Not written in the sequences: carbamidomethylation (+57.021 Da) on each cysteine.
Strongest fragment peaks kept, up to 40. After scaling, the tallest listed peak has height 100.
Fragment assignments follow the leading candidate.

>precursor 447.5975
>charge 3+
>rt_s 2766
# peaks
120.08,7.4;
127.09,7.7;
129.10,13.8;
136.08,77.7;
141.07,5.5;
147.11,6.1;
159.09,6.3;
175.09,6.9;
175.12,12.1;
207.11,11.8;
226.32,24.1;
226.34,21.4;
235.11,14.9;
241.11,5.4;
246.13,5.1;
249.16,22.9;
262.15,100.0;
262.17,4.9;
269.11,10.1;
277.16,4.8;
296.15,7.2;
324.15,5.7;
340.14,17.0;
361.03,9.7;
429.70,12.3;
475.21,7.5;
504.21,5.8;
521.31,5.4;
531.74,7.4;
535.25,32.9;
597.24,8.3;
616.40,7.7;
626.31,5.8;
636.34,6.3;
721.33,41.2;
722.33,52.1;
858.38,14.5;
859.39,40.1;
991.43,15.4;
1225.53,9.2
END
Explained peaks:
147.11,y1 +K
616.40,y5
626.31,b6
129.10,y1-H2O
Candidates, best first: {"DGKDPLVLLDKK": "highly likely, 90%"}
Molecular formula: C60H105N15O19; Calculated monoisotopic mass: 1339.7711 Da; Bonds covered: 3 of 11; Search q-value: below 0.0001; Taxon: Rattus norvegicus; Order not shown by the fragments: D1-L6, L8-K11
Likely interfering peptide: IYAMHWGTDSR (3+), giving y1 175.12, y2 262.15, b2 277.16, y5 535.25, y6 721.33, y7 858.38, b7 859.39

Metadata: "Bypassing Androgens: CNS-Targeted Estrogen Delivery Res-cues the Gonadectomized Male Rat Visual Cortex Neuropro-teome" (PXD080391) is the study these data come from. Sample organism: Rattus norvegicus. Proteins were digested with trypsin. MS instrument: Orbitrap Exploris 480.